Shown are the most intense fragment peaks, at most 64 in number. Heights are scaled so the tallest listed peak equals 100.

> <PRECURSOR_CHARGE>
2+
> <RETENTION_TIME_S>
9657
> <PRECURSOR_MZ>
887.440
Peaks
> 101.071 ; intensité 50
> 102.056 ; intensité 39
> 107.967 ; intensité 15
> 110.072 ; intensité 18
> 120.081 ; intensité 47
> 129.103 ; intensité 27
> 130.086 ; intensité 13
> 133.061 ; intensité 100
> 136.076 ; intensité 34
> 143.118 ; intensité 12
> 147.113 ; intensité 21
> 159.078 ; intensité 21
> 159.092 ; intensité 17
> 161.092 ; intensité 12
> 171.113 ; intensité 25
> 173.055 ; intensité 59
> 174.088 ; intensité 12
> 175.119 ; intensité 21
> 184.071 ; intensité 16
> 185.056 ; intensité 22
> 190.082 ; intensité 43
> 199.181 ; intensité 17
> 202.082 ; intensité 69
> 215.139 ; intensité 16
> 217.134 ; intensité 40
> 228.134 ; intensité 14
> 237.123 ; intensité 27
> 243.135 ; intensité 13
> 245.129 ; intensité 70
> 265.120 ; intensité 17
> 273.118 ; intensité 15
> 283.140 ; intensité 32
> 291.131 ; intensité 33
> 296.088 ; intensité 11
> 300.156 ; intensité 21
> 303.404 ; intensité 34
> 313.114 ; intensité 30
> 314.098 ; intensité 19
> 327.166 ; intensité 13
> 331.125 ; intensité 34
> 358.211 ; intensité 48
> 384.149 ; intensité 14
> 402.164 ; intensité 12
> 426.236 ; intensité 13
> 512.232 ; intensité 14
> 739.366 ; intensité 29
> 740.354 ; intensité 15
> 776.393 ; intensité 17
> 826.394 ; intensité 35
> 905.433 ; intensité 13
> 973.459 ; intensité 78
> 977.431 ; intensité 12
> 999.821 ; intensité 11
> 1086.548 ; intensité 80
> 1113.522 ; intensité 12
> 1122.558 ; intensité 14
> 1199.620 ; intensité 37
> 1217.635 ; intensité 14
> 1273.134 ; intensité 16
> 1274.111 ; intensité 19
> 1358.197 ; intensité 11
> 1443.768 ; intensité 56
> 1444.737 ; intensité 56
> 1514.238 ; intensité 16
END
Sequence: NSEPFIIFSGGLSYDK (firm, 99%)
Calculated mass: 1772.8621 Da
Share of listed intensity explained: 43%
Bond coverage: 9 of 15
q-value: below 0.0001
Measured neutral mass: 1772.865 Da
What each peak is: immonium E 102.056, immonium F 120.081, y1-H2O 129.103, y1-NH3 130.086, immonium Y 136.076, y1 147.113, a2 174.088, b2-H2O 184.071, b2-NH3 185.056, b2 202.082, internal GGL 228.134, b3-H2O 313.114, b3-NH3 314.098, b3 331.125, internal PFI 358.211, y4 512.232, y7 739.366, y8 826.394, y9 973.459, y10 1086.548, y11 1199.620, y13 1443.768

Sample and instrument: Material from Homo sapiens was analysed. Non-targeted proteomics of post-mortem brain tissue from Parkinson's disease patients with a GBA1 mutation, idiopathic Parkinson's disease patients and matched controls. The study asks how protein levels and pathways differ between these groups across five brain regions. Sample conditions: material: brain tissue; clinical group: idiopathic Parkinson's disease. Enzymatic digestion was performed using trypsin. MS/MS on Q Exactive HF, fragmentation by HCD.